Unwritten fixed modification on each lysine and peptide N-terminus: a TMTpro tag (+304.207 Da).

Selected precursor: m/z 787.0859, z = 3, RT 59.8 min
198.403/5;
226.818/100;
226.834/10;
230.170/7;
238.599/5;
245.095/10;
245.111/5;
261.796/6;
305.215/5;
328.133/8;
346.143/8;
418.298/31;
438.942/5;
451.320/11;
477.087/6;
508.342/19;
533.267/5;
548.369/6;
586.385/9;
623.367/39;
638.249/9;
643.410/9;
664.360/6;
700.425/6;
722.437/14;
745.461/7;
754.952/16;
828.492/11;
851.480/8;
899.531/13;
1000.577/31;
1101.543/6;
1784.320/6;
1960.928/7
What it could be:
1. LPAGGQATPM[Oxidation]TYEVN[Deamidated]GK (95%)
Elemental formula: C91[13C]14H169N21[15N]4O33S
Precursor mass error: -1.2 ppm
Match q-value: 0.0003
Fragment matches: 451.320 [y1], 508.342 [y2], 623.367 [y3], 722.437 [y4], 851.480 [y5], 418.298 [b1], 586.385 [b3], 643.410 [b4], 700.425 [b5], 828.492 [b6], 899.531 [b7], 1000.577 [b8], 245.095 [int PM[Oxidation]], 328.133 [int TPM[Oxidation]-H2O], 346.143 [int TPM[Oxidation]], 638.249 [int PM[Oxidation]TYE], 305.215 [whole tag]

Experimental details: The proteins had been digested by trypsin. Instrument | Orbitrap Fusion Lumos.